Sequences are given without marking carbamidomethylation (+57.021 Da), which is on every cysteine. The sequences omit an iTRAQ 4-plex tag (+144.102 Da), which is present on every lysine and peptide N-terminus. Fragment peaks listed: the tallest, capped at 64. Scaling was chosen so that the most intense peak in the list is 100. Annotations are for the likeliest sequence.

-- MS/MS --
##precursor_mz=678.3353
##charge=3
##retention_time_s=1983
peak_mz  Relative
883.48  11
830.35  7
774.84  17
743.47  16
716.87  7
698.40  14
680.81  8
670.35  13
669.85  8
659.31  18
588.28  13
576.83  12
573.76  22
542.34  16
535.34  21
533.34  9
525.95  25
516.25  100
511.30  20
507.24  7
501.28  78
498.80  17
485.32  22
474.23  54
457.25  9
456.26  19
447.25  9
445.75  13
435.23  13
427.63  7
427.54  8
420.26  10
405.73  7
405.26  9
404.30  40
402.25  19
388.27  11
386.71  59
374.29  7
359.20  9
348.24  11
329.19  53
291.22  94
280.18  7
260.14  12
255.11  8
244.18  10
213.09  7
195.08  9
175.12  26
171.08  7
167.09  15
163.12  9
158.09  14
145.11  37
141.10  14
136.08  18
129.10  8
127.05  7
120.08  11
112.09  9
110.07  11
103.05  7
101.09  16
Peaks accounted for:
mz,ion
175.12,y(1)
501.28,y(5)
329.19,y(6) 2+
386.71,y(7) 2+
516.25,y(10) 2+
573.76,y(11) 2+
680.81,y(13) 2+
774.84,y(15) 2+
244.18,b(1)
485.32,b(3)
542.34,b(4)
158.09,y(1)-NH3
507.24,y(10)-H2O 2+
830.35,y(16)-NH3 2+
112.09,immonium R-NH3
145.11,tag ion
Best hit: VLQGMVDDGSDDRPAGTR (confidence 99%)
PTMs: only the fixed ones; Mass error: +3.7 ppm; Backbone bonds with an ion: 10 of 17; From protein: PDZ and LIM domain protein 3 (PDLIM3, Q53GG5); Protein positions: 255-272; Measured neutral mass: 2031.984 Da

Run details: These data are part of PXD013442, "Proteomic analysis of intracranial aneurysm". The biological material was derived from Homo sapiens. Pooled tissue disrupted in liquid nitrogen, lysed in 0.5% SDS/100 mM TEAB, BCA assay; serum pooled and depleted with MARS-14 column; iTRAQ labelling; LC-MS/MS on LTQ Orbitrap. Sample conditions: material: brain vessel tissue; groups in itraq mix: control and three intracranial aneurysm subgroups (pooled). The sample was digested using trypsin. For these measurements the instrument was LTQ Orbitrap and fragmentation was done by HCD.